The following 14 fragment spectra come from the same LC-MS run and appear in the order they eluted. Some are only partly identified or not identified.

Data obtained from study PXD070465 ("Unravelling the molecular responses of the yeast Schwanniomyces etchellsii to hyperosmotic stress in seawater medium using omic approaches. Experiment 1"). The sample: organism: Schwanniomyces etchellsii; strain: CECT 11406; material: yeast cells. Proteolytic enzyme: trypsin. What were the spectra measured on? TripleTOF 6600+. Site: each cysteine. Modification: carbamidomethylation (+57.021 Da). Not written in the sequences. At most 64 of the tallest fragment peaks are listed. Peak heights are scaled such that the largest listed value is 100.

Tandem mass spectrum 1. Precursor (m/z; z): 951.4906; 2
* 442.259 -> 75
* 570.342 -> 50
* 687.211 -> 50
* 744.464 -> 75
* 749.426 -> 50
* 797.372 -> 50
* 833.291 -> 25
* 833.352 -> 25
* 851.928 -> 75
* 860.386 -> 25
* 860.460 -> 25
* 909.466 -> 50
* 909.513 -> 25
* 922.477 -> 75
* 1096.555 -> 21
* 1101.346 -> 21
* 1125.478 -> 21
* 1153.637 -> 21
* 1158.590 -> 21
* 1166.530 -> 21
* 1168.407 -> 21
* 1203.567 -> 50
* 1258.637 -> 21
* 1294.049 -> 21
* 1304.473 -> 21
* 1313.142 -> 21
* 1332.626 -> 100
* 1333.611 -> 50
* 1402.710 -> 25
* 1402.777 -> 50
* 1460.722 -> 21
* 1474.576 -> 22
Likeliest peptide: AKIEKEGSDLTMVSHTR
How sure: high, 90%
Theoretical neutral mass: 1900.9677 Da
Precursor error: -0.5 ppm
Peak assignments:
442.259 → b4
851.928 → y15++
1203.567 → y11
1332.626 → y12
1402.710 → b13
1460.722 → y13

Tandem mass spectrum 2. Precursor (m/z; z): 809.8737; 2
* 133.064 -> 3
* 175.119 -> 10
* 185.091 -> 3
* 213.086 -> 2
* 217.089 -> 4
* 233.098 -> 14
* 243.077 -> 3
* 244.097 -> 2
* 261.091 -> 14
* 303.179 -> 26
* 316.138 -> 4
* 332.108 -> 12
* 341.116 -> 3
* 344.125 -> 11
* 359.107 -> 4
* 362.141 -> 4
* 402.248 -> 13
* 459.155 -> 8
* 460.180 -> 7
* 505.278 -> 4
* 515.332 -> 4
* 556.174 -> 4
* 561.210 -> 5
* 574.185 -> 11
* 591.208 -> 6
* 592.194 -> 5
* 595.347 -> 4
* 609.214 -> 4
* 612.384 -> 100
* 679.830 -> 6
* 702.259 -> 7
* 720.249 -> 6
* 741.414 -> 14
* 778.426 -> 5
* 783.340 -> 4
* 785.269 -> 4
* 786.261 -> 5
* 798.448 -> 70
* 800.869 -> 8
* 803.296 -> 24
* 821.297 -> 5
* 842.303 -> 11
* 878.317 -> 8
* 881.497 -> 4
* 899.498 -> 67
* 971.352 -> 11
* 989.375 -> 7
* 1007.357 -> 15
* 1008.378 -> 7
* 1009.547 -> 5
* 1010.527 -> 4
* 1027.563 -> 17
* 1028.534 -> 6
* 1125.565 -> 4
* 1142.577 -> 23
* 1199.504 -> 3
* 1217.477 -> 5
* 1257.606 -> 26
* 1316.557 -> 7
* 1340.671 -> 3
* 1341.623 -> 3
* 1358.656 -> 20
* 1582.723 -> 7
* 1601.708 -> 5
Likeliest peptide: EMTDDQTGEPLVQR
How sure: very high, 99%
Theoretical neutral mass: 1617.7305 Da
Precursor error: +1.5 ppm
Peak assignments:
175.119 → y1
233.098 → a2
243.077 → b2-H2O
261.091 → b2
303.179 → y2
332.108 → internal-TDD
344.125 → b3-H2O
362.141 → b3
402.248 → y3
459.155 → b4-H2O
505.278 → y9-H2O++
515.332 → y4
574.185 → b5-H2O
592.194 → b5
595.347 → y5-NH3
612.384 → y5
679.830 → y12++
720.249 → b6
741.414 → y6
798.448 → y7
800.869 → parent-H2O++
803.296 → b7-H2O
821.297 → b7
878.317 → b8
881.497 → y8-H2O
899.498 → y8
1007.357 → b9
1009.547 → y9-H2O
1010.527 → y9-NH3
1027.563 → y9
1125.565 → y10-NH3
1142.577 → y10
1199.504 → b11-H2O
1217.477 → b11
1257.606 → y11
1316.557 → b12
1341.623 → y12-NH3
1358.656 → y12

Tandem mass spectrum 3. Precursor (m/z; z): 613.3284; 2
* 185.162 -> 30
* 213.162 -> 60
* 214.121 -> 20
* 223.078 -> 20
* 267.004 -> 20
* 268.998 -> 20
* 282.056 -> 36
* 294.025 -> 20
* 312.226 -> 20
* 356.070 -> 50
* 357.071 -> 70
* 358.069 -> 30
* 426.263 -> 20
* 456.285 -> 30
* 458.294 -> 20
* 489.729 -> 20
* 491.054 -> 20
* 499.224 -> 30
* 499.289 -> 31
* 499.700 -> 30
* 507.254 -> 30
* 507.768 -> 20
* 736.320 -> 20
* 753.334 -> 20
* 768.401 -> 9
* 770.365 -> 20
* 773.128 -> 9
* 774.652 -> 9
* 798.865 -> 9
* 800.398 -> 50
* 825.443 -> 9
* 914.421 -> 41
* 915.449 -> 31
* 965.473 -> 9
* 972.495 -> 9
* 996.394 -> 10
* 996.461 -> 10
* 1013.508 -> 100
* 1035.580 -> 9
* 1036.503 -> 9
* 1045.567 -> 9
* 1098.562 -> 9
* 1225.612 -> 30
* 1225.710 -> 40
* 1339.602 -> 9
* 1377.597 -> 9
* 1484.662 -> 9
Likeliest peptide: VIVNDNDPIAR
How sure: high, 90%
Theoretical neutral mass: 1224.6463 Da
Precursor error: -3.3 ppm
Peak assignments:
185.162 → a2
213.162 → b2
312.226 → b3
426.263 → b4
456.285 → y4
507.254 → y9++
753.334 → b7-NH3
770.365 → b7
800.398 → y7
914.421 → y8
996.461 → y9-NH3
1013.508 → y9

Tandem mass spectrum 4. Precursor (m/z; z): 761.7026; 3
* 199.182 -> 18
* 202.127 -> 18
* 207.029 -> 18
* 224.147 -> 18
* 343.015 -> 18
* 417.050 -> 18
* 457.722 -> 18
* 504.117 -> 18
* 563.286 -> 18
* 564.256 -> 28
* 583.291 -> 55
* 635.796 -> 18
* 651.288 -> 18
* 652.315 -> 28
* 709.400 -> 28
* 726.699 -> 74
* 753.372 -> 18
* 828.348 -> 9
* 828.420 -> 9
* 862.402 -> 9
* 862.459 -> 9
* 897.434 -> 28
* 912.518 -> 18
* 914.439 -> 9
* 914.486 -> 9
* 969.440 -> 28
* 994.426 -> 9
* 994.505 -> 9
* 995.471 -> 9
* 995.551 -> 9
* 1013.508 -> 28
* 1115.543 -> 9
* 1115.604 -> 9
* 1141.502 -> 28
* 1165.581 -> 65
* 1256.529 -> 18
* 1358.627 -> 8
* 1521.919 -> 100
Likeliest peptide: LQNPM[+15.9949]LNSNELVPTNEYYK
How sure: low, 60%
Peak assignments:
457.722 → y7++
914.439 → b8
995.471 → y8-H2O
1013.508 → y8

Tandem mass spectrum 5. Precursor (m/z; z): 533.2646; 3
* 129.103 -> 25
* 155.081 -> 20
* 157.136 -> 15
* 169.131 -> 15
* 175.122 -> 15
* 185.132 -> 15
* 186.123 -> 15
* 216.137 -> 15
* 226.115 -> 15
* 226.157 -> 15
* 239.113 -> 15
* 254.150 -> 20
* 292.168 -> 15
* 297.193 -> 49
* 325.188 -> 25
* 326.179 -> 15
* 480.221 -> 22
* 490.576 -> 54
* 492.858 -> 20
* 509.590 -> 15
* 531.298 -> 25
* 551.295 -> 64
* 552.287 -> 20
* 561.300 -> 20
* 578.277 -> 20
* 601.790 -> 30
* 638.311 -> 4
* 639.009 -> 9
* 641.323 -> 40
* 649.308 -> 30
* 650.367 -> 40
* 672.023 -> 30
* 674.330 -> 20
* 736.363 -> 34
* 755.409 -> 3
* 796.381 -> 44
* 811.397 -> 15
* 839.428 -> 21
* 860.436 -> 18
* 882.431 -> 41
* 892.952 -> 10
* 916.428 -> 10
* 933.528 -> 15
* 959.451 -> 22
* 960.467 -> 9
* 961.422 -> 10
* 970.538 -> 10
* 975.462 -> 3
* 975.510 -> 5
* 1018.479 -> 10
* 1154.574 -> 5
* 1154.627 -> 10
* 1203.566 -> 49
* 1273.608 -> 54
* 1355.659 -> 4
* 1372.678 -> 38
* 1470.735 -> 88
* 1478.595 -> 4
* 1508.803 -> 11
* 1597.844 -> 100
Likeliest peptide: AGPVAGSVYFGECKR
How sure: high, 90%
Theoretical neutral mass: 1596.7719 Da
Precursor error: +0.1 ppm
Peak assignments:
175.122 → y1
226.115 → b3
254.150 → internal-GPV
297.193 → a4
325.188 → b4
480.221 → y7++
509.590 → y14+++
601.790 → y10++
649.308 → y5
796.381 → y6
959.451 → y7
1273.608 → y11
1355.659 → y12-NH3
1372.678 → y12

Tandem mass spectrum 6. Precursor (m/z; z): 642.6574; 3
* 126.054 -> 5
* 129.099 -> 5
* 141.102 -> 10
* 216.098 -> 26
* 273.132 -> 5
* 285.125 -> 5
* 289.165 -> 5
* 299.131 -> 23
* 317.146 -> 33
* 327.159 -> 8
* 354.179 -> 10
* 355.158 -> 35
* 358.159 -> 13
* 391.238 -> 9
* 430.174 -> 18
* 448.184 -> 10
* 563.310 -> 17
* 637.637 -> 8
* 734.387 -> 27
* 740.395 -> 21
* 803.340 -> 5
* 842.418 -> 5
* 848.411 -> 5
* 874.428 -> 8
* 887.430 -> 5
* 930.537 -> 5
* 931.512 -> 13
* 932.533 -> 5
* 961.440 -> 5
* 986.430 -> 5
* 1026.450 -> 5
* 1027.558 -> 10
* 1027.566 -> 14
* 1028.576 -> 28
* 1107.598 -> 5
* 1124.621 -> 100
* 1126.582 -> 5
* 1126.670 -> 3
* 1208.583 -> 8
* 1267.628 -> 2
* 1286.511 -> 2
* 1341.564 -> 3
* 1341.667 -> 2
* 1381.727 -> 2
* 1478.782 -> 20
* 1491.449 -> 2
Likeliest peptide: SQTMPDAAPPPVPHEVPR
How sure: high, 90%
Theoretical neutral mass: 1924.9465 Da
Precursor error: +2.0 ppm
Peak assignments:
216.098 → b2
299.131 → b3-H2O
317.146 → b3
430.174 → b4-H2O
448.184 → b4
734.387 → y6
1027.566 → y9
1107.598 → y10-NH3
1124.621 → y10
1381.727 → y13
1478.782 → y14

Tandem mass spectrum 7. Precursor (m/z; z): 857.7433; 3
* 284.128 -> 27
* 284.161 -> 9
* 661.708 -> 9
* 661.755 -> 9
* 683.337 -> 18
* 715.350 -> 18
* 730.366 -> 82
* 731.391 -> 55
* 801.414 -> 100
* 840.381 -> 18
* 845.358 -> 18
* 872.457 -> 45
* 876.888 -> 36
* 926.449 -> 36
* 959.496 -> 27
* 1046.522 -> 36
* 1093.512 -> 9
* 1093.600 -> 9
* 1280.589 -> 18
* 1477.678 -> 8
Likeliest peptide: DKPLDEDLPADATGSSSAAPGSNSLR
How sure: high, 90%
Theoretical neutral mass: 2570.2096 Da
Precursor error: -0.6 ppm
Peak assignments:
801.414 → y8
872.457 → y9
876.888 → b18-H2O++
926.449 → b8
959.496 → y10
1046.522 → y11
1280.589 → b12
1477.678 → y16

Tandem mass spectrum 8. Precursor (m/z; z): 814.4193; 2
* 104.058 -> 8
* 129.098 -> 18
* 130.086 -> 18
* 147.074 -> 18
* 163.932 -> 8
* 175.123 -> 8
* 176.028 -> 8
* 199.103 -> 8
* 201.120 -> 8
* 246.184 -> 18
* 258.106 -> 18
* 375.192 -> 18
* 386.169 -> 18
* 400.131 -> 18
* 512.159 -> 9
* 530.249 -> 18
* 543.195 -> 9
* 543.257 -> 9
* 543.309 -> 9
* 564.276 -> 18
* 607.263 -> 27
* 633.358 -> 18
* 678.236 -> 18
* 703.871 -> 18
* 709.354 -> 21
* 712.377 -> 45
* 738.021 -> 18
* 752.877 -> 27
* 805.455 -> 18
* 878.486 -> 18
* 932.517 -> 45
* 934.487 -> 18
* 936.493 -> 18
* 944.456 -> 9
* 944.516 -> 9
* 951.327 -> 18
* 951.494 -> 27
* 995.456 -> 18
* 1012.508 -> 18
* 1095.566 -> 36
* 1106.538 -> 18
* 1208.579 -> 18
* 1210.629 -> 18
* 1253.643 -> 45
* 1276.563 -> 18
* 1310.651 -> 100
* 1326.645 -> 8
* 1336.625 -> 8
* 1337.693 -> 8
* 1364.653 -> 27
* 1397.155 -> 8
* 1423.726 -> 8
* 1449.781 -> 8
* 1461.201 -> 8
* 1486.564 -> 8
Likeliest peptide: GFIGGTYDAIDGSVKK
How sure: high, 90%
Theoretical neutral mass: 1626.8253 Da
Precursor error: -0.8 ppm
Peak assignments:
130.086 → y1-NH3
633.358 → y6
703.871 → y14-NH3++
712.377 → y14++
932.517 → y9
1095.566 → y10
1253.643 → y12
1310.651 → y13
1423.726 → y14

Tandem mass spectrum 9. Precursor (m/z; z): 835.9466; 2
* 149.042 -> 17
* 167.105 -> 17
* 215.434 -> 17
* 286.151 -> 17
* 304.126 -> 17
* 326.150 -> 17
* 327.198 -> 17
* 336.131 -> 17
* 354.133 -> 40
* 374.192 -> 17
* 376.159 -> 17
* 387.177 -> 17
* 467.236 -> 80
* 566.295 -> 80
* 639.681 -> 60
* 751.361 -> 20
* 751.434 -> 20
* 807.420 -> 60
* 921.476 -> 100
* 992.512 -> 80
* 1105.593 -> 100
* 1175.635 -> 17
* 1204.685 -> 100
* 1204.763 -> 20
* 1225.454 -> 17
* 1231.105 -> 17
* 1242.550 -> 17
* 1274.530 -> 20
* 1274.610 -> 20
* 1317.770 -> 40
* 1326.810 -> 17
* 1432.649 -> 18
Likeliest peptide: [+42.0106]-SSHLVLAGPSALSSFR
How sure: high, 90%
Theoretical neutral mass: 1669.8788 Da
Precursor error: -0.1 ppm
Peak assignments:
326.150 → a3
336.131 → b3-H2O
566.295 → b5
921.476 → y9
992.512 → y10
1105.593 → y11
1175.635 → b12
1204.685 → y12
1317.770 → y13

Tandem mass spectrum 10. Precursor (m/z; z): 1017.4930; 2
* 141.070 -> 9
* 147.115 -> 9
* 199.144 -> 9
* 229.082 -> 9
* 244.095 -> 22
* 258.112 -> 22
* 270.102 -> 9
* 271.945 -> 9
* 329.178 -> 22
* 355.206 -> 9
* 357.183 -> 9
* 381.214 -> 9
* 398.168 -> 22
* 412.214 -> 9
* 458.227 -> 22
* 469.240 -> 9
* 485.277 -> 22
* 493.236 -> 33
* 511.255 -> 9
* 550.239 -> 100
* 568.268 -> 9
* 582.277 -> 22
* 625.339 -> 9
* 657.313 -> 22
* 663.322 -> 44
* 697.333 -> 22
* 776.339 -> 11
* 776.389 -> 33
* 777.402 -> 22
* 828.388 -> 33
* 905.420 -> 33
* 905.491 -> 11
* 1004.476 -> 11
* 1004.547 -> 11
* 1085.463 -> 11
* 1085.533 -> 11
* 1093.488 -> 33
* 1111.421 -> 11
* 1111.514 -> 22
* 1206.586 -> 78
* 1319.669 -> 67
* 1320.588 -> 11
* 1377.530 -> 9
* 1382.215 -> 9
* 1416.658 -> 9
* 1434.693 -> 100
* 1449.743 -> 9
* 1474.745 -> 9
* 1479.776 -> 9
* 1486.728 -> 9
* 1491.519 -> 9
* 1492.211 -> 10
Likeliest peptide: DAGLTAADIDSVELIGGCTR
How sure: high, 90%
Theoretical neutral mass: 2032.9735 Da
Precursor error: -1.0 ppm
Peak assignments:
244.095 → b3
258.112 → internal-AAD
357.183 → b4
458.227 → b5
511.255 → b6-H2O
550.239 → y5
582.277 → b7-H2O
663.322 → y6
1111.514 → b12-H2O
1206.586 → y11
1319.669 → y12
1416.658 → y13-H2O
1434.693 → y13

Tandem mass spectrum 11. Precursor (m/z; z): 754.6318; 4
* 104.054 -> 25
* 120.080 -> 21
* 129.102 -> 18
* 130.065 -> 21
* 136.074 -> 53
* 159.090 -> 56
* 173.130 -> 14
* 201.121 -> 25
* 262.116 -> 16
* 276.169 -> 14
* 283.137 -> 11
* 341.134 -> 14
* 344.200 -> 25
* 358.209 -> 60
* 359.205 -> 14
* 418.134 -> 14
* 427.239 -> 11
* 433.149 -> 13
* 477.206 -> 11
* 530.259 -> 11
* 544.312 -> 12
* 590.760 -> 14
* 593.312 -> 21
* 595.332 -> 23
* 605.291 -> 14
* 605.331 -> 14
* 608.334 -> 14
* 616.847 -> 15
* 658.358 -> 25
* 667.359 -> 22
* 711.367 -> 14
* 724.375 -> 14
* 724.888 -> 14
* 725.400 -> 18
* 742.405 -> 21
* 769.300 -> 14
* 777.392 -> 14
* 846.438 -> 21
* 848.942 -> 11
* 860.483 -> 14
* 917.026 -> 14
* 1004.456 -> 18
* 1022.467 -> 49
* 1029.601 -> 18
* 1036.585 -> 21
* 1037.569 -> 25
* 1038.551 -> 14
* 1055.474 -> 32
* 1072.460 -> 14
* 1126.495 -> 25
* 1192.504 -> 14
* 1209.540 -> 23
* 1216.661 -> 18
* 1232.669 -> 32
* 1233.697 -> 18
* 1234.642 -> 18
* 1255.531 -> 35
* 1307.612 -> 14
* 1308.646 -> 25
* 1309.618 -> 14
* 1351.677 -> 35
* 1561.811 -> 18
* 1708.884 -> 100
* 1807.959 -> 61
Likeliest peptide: FKTDIGNMDWVFNNTPVFFIRDPNK
How sure: high, 90%
Theoretical neutral mass: 3014.4749 Da
Precursor error: +7.7 ppm
Peak assignments:
104.054 → immonium M
120.080 → immonium F
129.102 → y1-H2O
159.090 → immonium W
262.116 → internal-FN
276.169 → b2
344.200 → internal-PVF
358.209 → y3
359.205 → b3-H2O
477.206 → internal-FNNT
605.331 → b5
608.334 → y10-NH3++
616.847 → y10++
658.358 → y11-H2O++
667.359 → y11++
724.375 → y12++
725.400 → y6-NH3
846.438 → y14-NH3++
1004.456 → b9-H2O
1022.467 → b9
1055.474 → b18-NH3++
1232.669 → y10
1307.612 → b11
1561.811 → y13
1708.884 → y14
1807.959 → y15

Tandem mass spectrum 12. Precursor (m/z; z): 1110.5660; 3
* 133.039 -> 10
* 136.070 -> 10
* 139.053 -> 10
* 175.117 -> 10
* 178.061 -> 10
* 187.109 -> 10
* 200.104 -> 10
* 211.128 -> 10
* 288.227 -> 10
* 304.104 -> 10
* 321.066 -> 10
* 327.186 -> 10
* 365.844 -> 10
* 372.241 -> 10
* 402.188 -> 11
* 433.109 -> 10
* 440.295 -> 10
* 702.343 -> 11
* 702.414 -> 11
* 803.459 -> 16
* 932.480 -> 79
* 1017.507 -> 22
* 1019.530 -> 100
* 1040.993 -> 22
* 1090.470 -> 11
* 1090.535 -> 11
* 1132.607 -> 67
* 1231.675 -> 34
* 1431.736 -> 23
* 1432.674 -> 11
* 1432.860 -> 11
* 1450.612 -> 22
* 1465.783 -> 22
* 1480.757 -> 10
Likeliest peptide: LRPLSYPQTEVFLCCFSVISPASFQNIR
How sure: high, 90%
Theoretical neutral mass: 3328.6737 Da
Precursor error: +0.7 ppm
Peak assignments:
175.117 → y1
321.066 → internal-CC
702.343 → internal-PQTEVF
932.480 → y8
1019.530 → y9
1040.993 → b17-H2O++
1090.535 → b18-H2O++
1132.607 → y10
1231.675 → y11
1431.736 → b12
1465.783 → y13

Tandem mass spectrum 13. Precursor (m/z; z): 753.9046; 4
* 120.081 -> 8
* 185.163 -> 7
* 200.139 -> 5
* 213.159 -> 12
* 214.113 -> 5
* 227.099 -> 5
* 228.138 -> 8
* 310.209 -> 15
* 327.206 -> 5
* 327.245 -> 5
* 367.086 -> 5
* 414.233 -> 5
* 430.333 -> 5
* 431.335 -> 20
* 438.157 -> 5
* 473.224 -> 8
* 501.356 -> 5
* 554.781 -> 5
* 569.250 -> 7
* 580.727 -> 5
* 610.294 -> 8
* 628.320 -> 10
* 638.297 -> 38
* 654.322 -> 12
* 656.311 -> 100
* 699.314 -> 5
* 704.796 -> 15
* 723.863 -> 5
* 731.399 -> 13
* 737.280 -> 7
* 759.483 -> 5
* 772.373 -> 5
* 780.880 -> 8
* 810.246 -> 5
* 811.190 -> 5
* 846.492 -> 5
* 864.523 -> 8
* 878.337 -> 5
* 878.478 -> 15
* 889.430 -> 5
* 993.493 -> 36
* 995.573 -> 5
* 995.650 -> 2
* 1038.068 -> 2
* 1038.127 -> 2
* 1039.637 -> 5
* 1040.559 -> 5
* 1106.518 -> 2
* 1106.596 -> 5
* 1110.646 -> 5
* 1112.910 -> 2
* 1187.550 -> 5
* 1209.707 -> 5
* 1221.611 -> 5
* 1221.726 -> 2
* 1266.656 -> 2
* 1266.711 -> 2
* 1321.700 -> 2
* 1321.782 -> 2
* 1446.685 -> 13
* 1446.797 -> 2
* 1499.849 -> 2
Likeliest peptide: VIAPLVTTSLVNLMNPENIDFDDLQIK
How sure: low, 60%
Peak assignments:
120.081 → immonium F
185.163 → a2
213.159 → b2
327.206 → internal-LVN
723.863 → y12++
731.399 → y6
772.373 → y13-NH3++
780.880 → y13++
864.523 → b9-H2O
878.478 → y7
993.493 → y8
1446.685 → y12

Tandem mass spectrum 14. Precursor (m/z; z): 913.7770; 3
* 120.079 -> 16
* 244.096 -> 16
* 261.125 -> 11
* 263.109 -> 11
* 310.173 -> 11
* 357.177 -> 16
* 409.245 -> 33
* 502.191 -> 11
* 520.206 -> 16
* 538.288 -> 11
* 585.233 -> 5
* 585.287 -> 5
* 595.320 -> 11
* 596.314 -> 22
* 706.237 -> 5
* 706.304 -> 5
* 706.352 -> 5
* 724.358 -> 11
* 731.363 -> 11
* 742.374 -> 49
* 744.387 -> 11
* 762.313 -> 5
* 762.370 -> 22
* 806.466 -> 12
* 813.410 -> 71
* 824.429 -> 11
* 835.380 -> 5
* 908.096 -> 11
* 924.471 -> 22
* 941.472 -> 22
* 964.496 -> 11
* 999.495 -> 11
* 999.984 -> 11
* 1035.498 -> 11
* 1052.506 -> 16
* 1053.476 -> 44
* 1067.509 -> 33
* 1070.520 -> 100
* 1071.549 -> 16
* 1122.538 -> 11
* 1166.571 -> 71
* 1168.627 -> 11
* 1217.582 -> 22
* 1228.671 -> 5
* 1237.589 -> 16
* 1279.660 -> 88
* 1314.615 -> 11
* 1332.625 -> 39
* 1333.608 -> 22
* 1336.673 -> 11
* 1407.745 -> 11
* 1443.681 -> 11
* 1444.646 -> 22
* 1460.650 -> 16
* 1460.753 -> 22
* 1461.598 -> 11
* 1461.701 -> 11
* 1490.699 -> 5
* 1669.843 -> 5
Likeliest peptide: VSVGTEHIDDLIQDFEQAFGEVYK
How sure: very high, 99%
Theoretical neutral mass: 2738.3075 Da
Precursor error: +0.6 ppm
Peak assignments:
120.079 → immonium F
310.173 → y2
357.177 → internal-IQD
409.245 → y3
520.206 → internal-QDFE
538.288 → y4
595.320 → y5
724.358 → y6-H2O
742.374 → y6
813.410 → y7
908.096 → parent-NH3+++
941.472 → y8
999.495 → b18++
1052.506 → y9-H2O
1053.476 → b10
1070.520 → y9
1166.571 → b11
1217.582 → y10
1279.660 → b12
1314.615 → y11-H2O
1332.625 → y11
1460.650 → y12
1669.843 → y14-NH3